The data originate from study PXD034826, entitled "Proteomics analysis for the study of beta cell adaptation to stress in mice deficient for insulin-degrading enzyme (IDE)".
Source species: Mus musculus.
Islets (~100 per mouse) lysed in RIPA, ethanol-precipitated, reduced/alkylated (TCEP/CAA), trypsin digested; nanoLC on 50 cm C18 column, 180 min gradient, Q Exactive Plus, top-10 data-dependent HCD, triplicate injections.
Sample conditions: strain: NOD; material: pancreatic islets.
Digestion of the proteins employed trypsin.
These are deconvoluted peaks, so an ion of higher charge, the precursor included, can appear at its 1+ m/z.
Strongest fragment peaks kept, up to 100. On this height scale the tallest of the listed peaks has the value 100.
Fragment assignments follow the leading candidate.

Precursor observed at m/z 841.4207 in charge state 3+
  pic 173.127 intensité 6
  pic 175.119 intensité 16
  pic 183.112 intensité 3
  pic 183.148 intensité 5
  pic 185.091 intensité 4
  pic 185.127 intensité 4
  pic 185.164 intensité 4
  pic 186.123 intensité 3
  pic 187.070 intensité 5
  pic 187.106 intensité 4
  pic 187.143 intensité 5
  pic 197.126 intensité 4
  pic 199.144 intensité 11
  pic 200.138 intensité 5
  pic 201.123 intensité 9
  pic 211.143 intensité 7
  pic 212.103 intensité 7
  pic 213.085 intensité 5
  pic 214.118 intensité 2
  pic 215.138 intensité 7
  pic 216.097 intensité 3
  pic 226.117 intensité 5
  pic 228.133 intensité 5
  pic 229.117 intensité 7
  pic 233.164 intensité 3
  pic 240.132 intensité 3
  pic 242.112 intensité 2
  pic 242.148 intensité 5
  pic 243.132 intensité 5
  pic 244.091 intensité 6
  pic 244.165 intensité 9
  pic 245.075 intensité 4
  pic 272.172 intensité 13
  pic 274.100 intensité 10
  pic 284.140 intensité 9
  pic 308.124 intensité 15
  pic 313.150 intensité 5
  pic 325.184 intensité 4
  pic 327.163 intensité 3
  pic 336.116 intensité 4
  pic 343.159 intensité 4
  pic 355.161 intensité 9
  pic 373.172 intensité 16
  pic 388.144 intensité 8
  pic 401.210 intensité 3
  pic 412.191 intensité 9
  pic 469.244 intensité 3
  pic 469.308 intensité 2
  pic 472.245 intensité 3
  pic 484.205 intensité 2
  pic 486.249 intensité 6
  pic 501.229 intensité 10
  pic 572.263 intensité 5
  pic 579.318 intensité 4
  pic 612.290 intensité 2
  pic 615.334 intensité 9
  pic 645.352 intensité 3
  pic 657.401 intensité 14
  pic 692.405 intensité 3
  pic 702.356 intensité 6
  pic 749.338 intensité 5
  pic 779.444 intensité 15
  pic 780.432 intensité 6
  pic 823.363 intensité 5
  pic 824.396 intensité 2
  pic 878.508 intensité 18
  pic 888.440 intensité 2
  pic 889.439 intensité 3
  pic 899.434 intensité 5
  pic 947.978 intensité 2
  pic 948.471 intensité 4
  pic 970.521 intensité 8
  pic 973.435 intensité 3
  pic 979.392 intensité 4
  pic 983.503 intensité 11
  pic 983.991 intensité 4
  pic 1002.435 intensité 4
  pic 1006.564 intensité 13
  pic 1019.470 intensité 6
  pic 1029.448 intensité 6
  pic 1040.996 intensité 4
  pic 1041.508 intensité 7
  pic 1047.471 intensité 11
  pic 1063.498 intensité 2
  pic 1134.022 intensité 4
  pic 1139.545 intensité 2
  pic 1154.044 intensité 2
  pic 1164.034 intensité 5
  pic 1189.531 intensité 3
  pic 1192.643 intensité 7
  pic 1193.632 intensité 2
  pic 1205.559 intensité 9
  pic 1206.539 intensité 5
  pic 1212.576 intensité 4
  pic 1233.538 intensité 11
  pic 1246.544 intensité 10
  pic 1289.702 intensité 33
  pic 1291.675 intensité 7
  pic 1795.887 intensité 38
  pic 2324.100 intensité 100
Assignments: none made
First choice: unknown